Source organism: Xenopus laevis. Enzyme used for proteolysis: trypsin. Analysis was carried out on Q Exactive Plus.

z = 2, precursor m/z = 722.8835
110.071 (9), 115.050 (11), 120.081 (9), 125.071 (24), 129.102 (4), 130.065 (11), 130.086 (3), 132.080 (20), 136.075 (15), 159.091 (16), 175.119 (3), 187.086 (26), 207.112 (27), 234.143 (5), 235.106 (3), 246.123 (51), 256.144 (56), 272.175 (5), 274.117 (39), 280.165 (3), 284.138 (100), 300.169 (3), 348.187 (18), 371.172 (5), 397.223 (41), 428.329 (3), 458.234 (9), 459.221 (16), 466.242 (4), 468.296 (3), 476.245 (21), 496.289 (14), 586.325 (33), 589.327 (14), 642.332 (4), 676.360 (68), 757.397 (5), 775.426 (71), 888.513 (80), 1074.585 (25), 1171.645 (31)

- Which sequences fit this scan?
  SWPWLVSIQNSK (prob. 0.99)

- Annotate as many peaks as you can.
  129.102: y(1)-H2O; 130.086: y(1)-NH3; 159.091: imm. W; 234.143: y(2); 246.123: a(2); 256.144: internal WP-CO; 272.175: internal WL-CO; 274.117: b(2); 284.138: internal WP; 300.169: internal WL; 348.187: y(3); 371.172: b(3); 397.223: internal PWL; 458.234: y(4)-H2O; 459.221: y(4)-NH3; 476.245: y(4); 496.289: internal PWLV; 586.325: y(10)++; 589.327: y(5); 676.360: y(6); 775.426: y(7); 888.513: y(8); 1074.585: y(9); 1171.645: y(10)